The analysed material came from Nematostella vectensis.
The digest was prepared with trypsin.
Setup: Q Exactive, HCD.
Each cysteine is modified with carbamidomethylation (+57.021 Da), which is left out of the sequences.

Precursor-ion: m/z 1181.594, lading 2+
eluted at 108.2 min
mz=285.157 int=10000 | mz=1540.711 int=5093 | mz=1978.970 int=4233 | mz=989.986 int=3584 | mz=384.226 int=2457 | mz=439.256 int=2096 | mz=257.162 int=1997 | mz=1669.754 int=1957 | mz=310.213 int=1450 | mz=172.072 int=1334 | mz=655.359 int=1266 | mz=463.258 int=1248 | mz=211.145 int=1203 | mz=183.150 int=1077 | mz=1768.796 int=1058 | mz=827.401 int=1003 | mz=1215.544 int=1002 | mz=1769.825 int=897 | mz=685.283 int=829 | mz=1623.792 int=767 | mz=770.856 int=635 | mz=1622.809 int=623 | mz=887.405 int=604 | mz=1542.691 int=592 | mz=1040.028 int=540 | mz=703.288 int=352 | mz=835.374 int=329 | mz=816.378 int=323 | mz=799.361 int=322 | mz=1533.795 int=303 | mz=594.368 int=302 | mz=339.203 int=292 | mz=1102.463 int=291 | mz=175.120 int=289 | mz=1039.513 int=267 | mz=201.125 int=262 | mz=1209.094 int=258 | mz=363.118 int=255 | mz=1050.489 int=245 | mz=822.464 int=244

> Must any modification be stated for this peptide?
None.

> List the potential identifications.
1) NGLVPIVEPEVLCDGDHTLER: 0.99

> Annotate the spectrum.
175.120 is y1, 655.359 is y5, 827.401 is y7, 1102.463 is y9, 1215.544 is y10, 1540.711 is y13, 770.856 is y13^2, 1669.754 is y14, 835.374 is y14^2, 1768.796 is y15, 1978.970 is y17, 989.986 is y17^2, 1039.513 is y18^2, 172.072 is b2, 285.157 is b3, 384.226 is b4, 594.368 is b6, 822.464 is b8, 257.162 is a3, 183.150 is int PI-28, 211.145 is int PI, 310.213 is int LVP, 439.256 is int PIVE

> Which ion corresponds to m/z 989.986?
The signal at m/z 989.986 corresponds to y17^2, namely the last 17 residues (PIVEPEVLCDGDHTLER), charge 2+.